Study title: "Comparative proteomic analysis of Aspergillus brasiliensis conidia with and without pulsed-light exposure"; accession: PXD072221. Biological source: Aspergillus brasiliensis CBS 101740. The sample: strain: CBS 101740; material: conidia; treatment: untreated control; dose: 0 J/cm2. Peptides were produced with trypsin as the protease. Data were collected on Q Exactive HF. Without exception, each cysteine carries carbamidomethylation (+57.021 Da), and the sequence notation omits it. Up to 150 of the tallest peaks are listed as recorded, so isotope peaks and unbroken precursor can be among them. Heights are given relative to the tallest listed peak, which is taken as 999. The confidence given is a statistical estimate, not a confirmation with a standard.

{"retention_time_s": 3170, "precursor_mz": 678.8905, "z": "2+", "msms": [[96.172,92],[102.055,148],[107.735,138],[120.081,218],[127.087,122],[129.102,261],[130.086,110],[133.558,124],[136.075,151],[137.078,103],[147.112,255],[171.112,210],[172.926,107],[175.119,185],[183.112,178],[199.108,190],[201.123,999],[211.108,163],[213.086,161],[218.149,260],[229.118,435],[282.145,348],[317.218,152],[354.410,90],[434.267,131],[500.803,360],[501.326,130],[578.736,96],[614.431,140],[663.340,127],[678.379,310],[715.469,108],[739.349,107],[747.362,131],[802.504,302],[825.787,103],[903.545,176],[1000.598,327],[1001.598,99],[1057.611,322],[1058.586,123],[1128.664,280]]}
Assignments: 147.112 (y1 +K), 218.149 (y2 +A), 317.218 (y3 +V), 614.431 (y6 +LAL), 715.469 (y7 +T), 802.504 (y8 +S), 903.545 (y9 +T), 1000.598 (y10 +P), 500.803 (y10++), 1057.611 (y11 +G), 1128.664 (y12 +A), 229.118 (b2 +EV), 129.102 (y1-H2O), 130.086 (y1-NH3), 211.108 (b2-H2O), 282.145 (b3-H2O), 102.055 (a1), 201.123 (a2), 171.112 (int(VA)), 199.108 (int(PT)), 1001.598 (y10 M+1)
Putative peptide: EVAGPTSTLALVAK
How sure: firm
Mods: none
Monoisotopic mass: 1355.7660 Da
Precursor mass error: +0.3 ppm
Backbone bonds with an ion: 10 of 13
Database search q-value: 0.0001
Protein match: Cytochrome b-c1 complex subunit 2, mitochondrial (ASPBRDRAFT_56991, A0A1L9UC73)
Species: Aspergillus brasiliensis
Observed mass: 1355.766 Da